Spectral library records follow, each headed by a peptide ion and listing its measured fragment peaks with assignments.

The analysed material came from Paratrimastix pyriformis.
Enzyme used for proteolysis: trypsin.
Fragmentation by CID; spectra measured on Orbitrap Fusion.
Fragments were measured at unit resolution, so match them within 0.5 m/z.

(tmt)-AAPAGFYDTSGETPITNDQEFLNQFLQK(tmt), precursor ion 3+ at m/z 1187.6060
376.33 96 y1
504.41 236 y2
540.46 97 b4
617.34 138
744.39 102 b6
764.56 230 y4
892.50 158 y5
893.50 103 y5+i
928.29 239
1006.67 339 y6
1007.62 241 y6+i
1033.09 999
1034.29 93
1083.45 193 y16^2 or b19^2
1084.25 156
1119.79 113 y7
1123.69 117 b9
1124.96 102
1139.83 136
1148.27 93
1176.66 184
1210.71 104 b10
1211.45 90
1266.86 107 y8
1267.82 247 b11
1396.83 348 b12
1397.89 148 b12+i
1399.04 92
1400.14 175
1458.03 154
1458.91 160
1464.57 110
1473.48 170
1497.83 492 b13
1498.78 573 b13+i
1499.93 221
1500.84 107
1530.16 105
1707.97 151 b15
1708.91 232
Certainty: 99%